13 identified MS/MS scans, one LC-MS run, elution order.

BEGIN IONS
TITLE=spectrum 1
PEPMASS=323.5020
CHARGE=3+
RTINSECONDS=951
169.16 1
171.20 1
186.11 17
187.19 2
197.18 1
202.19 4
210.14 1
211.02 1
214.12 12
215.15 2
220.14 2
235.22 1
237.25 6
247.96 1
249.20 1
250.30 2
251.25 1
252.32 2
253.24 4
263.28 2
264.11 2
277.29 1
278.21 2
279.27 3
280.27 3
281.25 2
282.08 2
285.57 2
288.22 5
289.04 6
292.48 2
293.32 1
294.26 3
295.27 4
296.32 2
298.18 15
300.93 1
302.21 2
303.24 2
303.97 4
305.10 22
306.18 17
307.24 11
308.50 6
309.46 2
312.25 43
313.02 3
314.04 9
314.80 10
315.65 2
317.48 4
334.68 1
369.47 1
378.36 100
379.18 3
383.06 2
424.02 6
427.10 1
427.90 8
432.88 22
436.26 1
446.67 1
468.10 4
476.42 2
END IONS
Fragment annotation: a(2) (186.11); b(2) (214.12); y(2) (288.22); y(6)++ (378.36); y(7)++ (427.90)
Best match: NVSQHDLR
ID confidence: strong
Could also be: none in contention
Calculated mass: 967.4835 Da
Matched intensity: 34%
Residues the ladder does not order: S3-D6, L7-R8

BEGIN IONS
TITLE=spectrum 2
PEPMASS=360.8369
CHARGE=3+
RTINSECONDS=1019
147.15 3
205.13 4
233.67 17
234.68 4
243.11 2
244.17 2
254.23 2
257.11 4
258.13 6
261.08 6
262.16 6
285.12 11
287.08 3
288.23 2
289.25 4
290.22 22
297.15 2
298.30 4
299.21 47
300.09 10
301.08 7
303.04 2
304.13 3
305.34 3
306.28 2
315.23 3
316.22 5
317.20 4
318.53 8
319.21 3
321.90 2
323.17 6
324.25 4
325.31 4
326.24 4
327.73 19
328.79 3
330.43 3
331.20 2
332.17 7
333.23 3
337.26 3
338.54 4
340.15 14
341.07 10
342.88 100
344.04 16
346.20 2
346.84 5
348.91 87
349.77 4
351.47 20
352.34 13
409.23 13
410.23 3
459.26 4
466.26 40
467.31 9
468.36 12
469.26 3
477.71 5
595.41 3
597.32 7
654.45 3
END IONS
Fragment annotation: y(1) (147.15); y(4)++ (233.67); y(2) (262.16); b(5)-H2O++ (299.21); b(6)-H2O++ (327.73); b(3)-NH3 (340.15); y(3) (409.23); y(4) (466.26); y(4) isotope (467.31); y(5) (595.41)
Best match: EAREEGFDK
ID confidence: very strong
Could also be: none in contention
Calculated mass: 1079.4884 Da
Matched intensity: 27%
Residues the ladder does not order: E1-E4

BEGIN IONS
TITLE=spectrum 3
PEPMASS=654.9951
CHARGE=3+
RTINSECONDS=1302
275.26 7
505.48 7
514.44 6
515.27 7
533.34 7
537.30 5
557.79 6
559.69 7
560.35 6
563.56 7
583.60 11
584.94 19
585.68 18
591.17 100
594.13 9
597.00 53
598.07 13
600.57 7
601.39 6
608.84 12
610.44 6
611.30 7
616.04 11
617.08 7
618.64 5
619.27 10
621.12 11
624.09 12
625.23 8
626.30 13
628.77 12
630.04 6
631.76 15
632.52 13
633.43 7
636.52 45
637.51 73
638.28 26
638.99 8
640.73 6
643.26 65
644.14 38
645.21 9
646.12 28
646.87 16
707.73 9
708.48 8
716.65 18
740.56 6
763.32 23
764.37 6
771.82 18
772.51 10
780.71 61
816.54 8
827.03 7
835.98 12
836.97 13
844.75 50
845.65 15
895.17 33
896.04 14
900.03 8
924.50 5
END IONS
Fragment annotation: y(2) (275.26); y(4) (533.34); y(15)+++ (597.00); y(16)+++ (626.30); y(12)++ (716.65); y(6) (763.32); y(6) isotope (764.37); y(13)++ or b(14)++ (780.71); y(14)++ or b(15)++ (844.75); y(15)++ (895.17)
Best match: SSTQQQANNKLTEEEKK
ID confidence: very strong
Could also be: none in contention
Calculated mass: 1961.9654 Da
Matched intensity: 25%
Residues the ladder does not order: T3-Q5, Q6-L11, T12-E13

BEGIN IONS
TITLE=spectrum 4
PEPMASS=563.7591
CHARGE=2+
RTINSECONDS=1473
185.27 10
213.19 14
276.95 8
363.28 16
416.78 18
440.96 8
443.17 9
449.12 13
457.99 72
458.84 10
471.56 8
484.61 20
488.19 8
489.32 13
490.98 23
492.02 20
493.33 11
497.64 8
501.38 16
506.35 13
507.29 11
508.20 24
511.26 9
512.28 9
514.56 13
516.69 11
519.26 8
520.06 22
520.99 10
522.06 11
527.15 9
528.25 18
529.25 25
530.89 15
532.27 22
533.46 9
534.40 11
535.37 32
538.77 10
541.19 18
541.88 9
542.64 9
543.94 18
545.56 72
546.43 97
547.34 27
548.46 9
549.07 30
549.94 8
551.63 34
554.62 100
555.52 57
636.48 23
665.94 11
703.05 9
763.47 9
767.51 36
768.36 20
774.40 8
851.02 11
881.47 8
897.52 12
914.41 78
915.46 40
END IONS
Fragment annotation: a(2) (185.27); b(2) (213.19); y(3) (363.28); y(8)++ (457.99); y(5) (535.37); parent-H2O++ (554.62); y(6) (636.48); y(7) (767.51); y(7) isotope (768.36); y(8) (914.41); y(8) isotope (915.46)
Best match: IVM(ox)MTGDSEK
ID confidence: strong
Could also be: IVMM(ox)TGDSEK [very weak]
Calculated mass: 1125.5046 Da
Matched intensity: 33%
Residues the ladder does not order: I1-V2, G6-D7, S8-K10

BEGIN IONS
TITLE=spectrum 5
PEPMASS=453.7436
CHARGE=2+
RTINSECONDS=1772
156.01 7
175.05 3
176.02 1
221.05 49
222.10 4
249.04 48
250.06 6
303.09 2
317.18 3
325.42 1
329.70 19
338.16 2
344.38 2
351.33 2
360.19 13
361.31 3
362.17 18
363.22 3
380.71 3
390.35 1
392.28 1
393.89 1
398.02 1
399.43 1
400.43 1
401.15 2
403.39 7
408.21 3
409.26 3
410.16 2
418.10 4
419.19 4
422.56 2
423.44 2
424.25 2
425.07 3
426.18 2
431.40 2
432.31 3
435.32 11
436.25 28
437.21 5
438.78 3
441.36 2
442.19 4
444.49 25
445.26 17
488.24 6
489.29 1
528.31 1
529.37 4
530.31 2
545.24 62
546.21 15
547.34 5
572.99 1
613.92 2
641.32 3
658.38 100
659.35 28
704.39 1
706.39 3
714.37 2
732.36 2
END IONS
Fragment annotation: y(1) (175.05); a(2) (221.05); b(2) (249.04); y(6)++ (329.70); y(3) (360.19); y(3) isotope (361.31); b(3) (362.17); b(3) isotope (363.22); b(4) (419.19); parent-H2O++ (444.49); y(4) (488.24); y(4) isotope (489.29); y(5) (545.24); y(5) isotope (546.21); y(6)-NH3 (641.32); y(6) (658.38); y(6) isotope (659.35); b(7) (732.36)
Best match: TFLGQGQR
ID confidence: very strong
Could also be: none in contention
Calculated mass: 905.4719 Da
Matched intensity: 71%
Residues the ladder does not order: T1-F2, G6-Q7

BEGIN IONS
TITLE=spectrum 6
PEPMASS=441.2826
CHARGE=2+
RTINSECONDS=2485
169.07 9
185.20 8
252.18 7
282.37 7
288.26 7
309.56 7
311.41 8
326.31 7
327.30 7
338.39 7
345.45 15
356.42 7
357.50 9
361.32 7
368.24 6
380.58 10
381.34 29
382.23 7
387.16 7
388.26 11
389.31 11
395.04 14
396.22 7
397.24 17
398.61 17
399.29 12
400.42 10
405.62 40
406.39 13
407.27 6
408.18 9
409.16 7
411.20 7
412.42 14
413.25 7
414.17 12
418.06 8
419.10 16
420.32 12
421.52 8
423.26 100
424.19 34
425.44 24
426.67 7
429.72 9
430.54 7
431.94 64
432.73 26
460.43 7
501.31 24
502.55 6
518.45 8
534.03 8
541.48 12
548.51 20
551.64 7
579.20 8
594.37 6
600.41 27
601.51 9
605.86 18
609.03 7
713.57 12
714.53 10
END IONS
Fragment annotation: b(2) (169.07); y(6)++ (357.50); b(4) (381.34); b(4) isotope (382.23); y(3) (388.26); y(7)++ (405.62); parent-H2O++ (431.94); y(4) (501.31); y(5) (600.41); y(5) isotope (601.51); y(6) (713.57)
Best match: APIVINVR
ID confidence: strong
Could also be: none in contention
Calculated mass: 880.5494 Da
Matched intensity: 27%
Residues the ladder does not order: N6-R8

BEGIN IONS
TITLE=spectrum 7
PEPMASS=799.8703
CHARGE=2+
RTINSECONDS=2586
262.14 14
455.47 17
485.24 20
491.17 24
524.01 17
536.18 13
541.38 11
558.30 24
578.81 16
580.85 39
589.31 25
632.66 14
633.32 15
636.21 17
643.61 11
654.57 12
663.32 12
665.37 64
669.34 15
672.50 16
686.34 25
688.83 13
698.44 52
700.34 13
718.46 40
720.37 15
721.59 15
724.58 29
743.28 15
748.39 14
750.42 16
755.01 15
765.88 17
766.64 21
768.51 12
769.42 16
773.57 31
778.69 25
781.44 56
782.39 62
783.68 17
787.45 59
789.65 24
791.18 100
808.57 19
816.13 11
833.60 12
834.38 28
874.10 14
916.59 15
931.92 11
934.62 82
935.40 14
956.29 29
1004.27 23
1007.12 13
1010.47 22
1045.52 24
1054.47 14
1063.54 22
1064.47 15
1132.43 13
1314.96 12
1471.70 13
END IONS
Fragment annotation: b(4) (536.18); y(5) (589.31); b(5) (665.37); y(6) (718.46); b(6)-H2O (748.39); parent-H2O++ (791.18); y(7) (833.60); y(8)-H2O (916.59); y(8) (934.62); b(8) (1010.47); y(9)-H2O (1045.52); y(9) (1063.54); y(9) isotope (1064.47)
Best match: (pyro)-QYFNETDETVNKK
ID confidence: very strong
Could also be: none in contention
Calculated mass: 1597.7260 Da
Matched intensity: 30%
Residues the ladder does not order: Q1-N4, T9-K13

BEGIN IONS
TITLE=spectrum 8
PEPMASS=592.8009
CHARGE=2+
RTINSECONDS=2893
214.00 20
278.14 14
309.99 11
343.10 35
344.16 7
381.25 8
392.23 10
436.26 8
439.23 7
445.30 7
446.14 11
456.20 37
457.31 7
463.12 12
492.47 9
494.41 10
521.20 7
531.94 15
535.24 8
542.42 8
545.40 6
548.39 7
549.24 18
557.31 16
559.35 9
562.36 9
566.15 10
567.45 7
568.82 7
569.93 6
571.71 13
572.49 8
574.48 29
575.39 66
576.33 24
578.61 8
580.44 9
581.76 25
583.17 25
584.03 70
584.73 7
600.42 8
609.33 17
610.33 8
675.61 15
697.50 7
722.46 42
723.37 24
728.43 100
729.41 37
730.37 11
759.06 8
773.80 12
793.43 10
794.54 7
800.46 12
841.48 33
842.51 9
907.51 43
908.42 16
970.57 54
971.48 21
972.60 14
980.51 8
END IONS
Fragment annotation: b(2) (278.14); y(3) (381.25); b(3) (392.23); b(4)-NH3 (446.14); b(4) (463.12); y(4) (494.41); a(5) (548.39); b(5)-NH3 (559.35); parent-H2O++ (584.03); y(5) (609.33); y(5) isotope (610.33); y(6) (722.46); y(6) isotope (723.37); y(7) (793.43); y(7) isotope (794.54); y(8) (907.51); y(8) isotope (908.42)
Best match: YNNALDLAYK
ID confidence: very strong
Could also be: none in contention
Calculated mass: 1183.5873 Da
Matched intensity: 28%
Residues the ladder does not order: Y1-N2, A8-K10

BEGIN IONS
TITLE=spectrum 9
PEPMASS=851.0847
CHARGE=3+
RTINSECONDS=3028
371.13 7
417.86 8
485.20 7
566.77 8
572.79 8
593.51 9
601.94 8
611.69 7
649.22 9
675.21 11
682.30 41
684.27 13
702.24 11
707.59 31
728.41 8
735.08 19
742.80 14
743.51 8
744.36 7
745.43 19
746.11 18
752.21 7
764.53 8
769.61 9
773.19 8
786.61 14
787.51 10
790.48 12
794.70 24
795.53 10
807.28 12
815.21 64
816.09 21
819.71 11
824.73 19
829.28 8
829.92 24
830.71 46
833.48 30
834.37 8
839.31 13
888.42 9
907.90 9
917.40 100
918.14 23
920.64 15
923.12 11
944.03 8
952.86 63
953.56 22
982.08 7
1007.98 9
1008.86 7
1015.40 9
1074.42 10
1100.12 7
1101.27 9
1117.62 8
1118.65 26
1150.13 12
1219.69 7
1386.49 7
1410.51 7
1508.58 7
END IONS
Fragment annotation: y(12)++ (601.94); y(19)+++ (611.69); b(14)++ (675.21); y(14)++ (707.59); y(15)++ (742.80); y(23)+++ (745.43); b(24)+++ (769.61); y(16)++ (786.61); y(24)+++ (794.70); y(17)++ (815.21); y(8) or y(18)++ (888.42); y(19)++ (917.40); y(20)++ (952.86); y(22)++ (1074.42); y(23)++ (1117.62)
Best match: GLFSNEAGM(ox)GSAPNAAATAHVTHPVK
ID confidence: strong
Could also be: none in contention
Calculated mass: 2550.2285 Da
Matched intensity: 38%
Residues the ladder does not order: G1-L2, N5-E6, G8-M9, P13-N14, A15-P24, V25-K26

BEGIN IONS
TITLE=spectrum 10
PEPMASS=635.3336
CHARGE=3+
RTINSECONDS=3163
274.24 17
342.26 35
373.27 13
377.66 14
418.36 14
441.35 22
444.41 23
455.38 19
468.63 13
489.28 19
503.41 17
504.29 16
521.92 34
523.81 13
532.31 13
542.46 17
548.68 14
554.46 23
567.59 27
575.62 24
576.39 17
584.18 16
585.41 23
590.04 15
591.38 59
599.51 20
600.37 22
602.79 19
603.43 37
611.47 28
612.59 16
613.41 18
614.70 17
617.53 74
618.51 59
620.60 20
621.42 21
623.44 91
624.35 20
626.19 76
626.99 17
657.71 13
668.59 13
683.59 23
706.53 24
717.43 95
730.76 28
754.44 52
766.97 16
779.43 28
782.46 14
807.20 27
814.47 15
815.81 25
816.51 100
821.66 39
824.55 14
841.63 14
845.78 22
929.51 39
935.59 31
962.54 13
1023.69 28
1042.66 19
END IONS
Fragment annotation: y(2) (274.24); a(3) or b(6)++ (342.26); y(3) (373.27); y(4) (444.41); y(8)++ (468.63); y(9)++ (532.31); b(10)++ (542.46); y(5) (591.38); y(11)++ (611.47); b(12)++ (657.71); b(6) (683.59); y(6) (706.53); b(7) (754.44); b(15)-H2O++ (807.20); y(7) (821.66); y(15)++ (824.55); b(8) (841.63); y(8) (935.59)
Best match: KQIVDVASQNDDFAVVR
ID confidence: very strong
Could also be: none in contention
Calculated mass: 1902.9799 Da
Matched intensity: 26%
Residues the ladder does not order: K1-Q2, I3-V6, V16-R17

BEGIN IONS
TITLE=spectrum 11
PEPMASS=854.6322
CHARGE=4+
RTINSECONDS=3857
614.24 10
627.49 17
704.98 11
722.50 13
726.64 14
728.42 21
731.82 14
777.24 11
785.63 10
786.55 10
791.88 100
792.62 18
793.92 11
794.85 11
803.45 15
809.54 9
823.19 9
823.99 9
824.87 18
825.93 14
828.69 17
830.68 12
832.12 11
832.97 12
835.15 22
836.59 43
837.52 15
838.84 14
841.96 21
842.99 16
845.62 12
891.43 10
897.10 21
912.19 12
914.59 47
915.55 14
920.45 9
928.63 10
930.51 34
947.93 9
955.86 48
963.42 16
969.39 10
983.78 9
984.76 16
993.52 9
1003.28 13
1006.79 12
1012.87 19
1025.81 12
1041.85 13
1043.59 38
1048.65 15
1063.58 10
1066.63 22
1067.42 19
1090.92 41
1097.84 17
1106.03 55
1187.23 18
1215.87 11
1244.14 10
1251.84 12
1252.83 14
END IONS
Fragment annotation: y(5) (627.49); y(6) (728.42); b(14)++ or b(22)+++ (791.88); y(7) (914.59); y(7) isotope (915.55); b(18)++ (955.86); y(8) (1043.59); b(20)++ (1048.65); b(29)+++ (1090.92); b(22)++ (1187.23); b(23)++ (1251.84)
Best match: LLHDGM(ox)PSTEENLKDAAAGENYEWTDMYAK
ID confidence: very strong
Could also be: none in contention
Calculated mass: 3414.5020 Da
Matched intensity: 32%
Residues the ladder does not order: L1-A18, G19-E20, N21-Y22, D26-A29

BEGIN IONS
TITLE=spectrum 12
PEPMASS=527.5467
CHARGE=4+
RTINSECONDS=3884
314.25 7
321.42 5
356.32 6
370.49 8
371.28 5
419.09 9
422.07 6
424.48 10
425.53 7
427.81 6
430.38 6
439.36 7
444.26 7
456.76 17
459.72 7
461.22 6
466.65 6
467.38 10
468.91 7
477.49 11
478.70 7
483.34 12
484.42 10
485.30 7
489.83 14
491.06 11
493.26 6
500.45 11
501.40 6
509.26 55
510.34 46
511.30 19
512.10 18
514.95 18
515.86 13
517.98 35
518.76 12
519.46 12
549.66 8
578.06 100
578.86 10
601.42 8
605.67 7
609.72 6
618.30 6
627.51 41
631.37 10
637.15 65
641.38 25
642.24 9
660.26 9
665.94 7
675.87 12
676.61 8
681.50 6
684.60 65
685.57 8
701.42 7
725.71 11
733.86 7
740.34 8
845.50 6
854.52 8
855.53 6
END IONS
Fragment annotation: y(4) (430.38); y(13)+++ (456.76); y(14)+++ (489.83); y(10)++ (549.66); y(11)++ (578.06); y(12)++ (627.51); y(18)+++ (637.15); b(6) (641.38); b(6) isotope (642.24); y(13)++ (684.60); b(7) (740.34); b(8) (854.52)
Best match: VVSPEEVNVGDIIVVKPGEK
ID confidence: strong
Could also be: none in contention
Calculated mass: 2106.1572 Da
Matched intensity: 39%
Residues the ladder does not order: S3-E6, D11-K16, P17-K20

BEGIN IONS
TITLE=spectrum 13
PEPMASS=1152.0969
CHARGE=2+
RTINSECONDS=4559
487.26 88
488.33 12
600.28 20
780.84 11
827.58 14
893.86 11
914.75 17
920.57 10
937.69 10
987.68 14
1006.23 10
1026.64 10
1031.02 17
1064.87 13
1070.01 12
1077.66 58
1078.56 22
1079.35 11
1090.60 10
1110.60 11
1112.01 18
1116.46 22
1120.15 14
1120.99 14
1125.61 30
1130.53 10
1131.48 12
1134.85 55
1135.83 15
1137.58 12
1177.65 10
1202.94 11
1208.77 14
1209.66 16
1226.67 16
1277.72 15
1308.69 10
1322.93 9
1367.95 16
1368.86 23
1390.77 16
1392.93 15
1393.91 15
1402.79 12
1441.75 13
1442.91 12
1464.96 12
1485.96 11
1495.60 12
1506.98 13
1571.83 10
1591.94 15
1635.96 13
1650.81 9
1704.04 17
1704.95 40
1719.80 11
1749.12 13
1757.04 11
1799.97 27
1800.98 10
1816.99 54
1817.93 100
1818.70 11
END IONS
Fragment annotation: y(4) (487.26); y(4) isotope (488.33); y(5) (600.28); y(7) (827.58); y(8) (914.75); b(9) (1026.64); y(9) (1077.66); y(9) isotope (1078.56); b(10)-NH3 (1110.60); b(11)-H2O (1208.77); b(11)-NH3 (1209.66); b(11) (1226.67); y(11) (1277.72); y(12) (1392.93); y(12) isotope (1393.91); b(15) (1704.04); b(16)-NH3 (1799.97); b(16)-NH3 isotope (1800.98); b(16) (1816.99)
Best match: NIAQELELDTVYSNLLPNEK
ID confidence: strong
Could also be: none in contention
Calculated mass: 2302.1693 Da
Matched intensity: 38%
Residues the ladder does not order: N1-L8, T10-V11, N14-L15, P17-K20

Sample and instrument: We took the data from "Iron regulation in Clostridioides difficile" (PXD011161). The sample comes from Clostridioides difficile 050-P50-2011. The study examines how Clostridioides difficile adapts to iron limitation and what role the ferric uptake regulator Fur plays, using transcriptomics, proteomics and metabolomics. Wild type and a fur mutant were grown in minimal medium with low (0.2 µM) or high (15 µM) iron and harvested in exponential phase. Recorded for this sample: material: cells (cytoplasmic proteome); genotype: wild type; treatment: low iron; dose: 0.2 µM iron; time: exponential growth phase; medium: Clostridium difficile minimal medium (CDMM). Proteolytic enzyme: trypsin. Instrument: LTQ Orbitrap Elite; fragmentation: CID. Expect fragment mass errors of up to 0.5 m/z.